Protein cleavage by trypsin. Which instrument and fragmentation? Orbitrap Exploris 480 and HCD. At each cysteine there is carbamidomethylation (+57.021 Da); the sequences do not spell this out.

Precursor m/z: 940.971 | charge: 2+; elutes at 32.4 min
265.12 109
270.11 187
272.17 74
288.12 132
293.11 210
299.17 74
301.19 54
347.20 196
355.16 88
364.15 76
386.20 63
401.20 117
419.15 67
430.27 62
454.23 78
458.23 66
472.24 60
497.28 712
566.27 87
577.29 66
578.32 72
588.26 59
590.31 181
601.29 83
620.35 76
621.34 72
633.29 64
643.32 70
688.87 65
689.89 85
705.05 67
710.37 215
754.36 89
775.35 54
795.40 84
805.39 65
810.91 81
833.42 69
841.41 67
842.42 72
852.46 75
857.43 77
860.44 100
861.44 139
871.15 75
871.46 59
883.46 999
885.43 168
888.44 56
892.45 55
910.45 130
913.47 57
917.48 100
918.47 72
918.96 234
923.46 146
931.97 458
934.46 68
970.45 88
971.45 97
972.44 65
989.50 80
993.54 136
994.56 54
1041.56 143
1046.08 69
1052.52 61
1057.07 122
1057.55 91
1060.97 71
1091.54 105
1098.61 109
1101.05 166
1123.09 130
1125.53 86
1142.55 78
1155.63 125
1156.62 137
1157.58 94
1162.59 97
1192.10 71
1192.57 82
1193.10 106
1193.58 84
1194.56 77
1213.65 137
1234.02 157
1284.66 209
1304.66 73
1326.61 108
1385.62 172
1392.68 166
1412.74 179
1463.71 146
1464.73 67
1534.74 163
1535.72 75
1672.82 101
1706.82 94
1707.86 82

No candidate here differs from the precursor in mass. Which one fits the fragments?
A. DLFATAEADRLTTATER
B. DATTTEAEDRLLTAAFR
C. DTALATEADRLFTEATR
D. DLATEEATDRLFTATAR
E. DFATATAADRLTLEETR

C
Totals of matched b and y ions: 4 for A, 3 for B, 13 for C, 6 for D and 2 for E.

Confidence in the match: confident, 99%
Peak annotations: {"b3-H2O": 270.11, "b3": 288.12, "y3": 347.20, "b4": 401.20, "b5-H2O": 454.23, "y4-H2O": 458.23, "b5": 472.24, "y8²⁺": 497.28, "y5": 577.29, "y10²⁺": 590.31, "y16²⁺": 883.46, "precursor-H2O²⁺": 931.97, "y8": 993.54, "y9-NH3": 1091.54, "b11": 1157.58, "y10-NH3": 1162.59, "b12": 1304.66, "y12-NH3": 1392.68, "y13-NH3": 1463.71, "b14": 1534.74, "b16": 1706.82}